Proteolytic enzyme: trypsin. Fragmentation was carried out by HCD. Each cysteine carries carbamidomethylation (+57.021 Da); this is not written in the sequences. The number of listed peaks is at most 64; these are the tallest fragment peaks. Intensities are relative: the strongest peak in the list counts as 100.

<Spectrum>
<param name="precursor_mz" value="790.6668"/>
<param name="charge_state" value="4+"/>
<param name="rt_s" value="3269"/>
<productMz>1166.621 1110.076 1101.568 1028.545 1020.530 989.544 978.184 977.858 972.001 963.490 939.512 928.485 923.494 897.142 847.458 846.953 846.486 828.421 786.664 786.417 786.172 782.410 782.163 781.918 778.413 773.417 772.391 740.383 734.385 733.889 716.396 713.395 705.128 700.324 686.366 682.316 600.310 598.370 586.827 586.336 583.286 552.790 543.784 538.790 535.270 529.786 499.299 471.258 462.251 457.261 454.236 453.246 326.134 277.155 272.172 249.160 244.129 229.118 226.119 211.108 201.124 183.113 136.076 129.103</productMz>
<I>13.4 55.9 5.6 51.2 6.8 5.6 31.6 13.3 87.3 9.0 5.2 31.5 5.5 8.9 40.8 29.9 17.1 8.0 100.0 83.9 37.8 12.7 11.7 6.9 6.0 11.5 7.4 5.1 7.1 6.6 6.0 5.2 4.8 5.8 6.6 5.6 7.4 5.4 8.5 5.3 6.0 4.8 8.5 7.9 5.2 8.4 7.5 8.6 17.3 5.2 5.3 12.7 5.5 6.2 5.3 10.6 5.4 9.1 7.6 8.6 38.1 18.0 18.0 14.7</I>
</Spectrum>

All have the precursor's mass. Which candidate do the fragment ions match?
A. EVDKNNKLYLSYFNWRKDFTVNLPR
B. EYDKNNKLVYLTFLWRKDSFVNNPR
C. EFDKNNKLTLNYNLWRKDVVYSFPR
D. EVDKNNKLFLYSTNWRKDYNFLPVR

Best fit: A
Series b and y, matched ions: 22 for A, 4 for B, 3 for C and 9 for D.

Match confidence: 99%
Annotation:
272.172	y2
499.299	y4
598.370	y5
846.486	y7
716.396	y11 2+
773.417	y12 2+
846.953	y13 2+
928.485	y14 2+
972.001	y15 2+
1028.545	y16 2+
1110.076	y17 2+
740.383	y17 3+
1166.621	y18 2+
939.512	y22 3+
977.858	y23 3+
229.118	b2
700.324	b6
828.421	b7
471.258	b8 2+
552.790	b9 2+
734.385	b12 2+
963.490	b23 3+
1101.568	y17-NH3 2+
211.108	b2-H2O
326.134	b3-H2O
454.236	b4-H2O
682.316	b6-H2O
923.494	b8-H2O
462.251	b8-H2O 2+
543.784	b9-H2O 2+
201.124	a2
786.172	precursor-H2O 4+
786.417	precursor-NH3 4+
244.129	DK internal
249.160	LY-CO internal
277.155	LY internal
136.076	imm Y
786.664	precursor-NH3 4+ iso1
847.458	y13 2+ iso1
978.184	y23 3+ iso1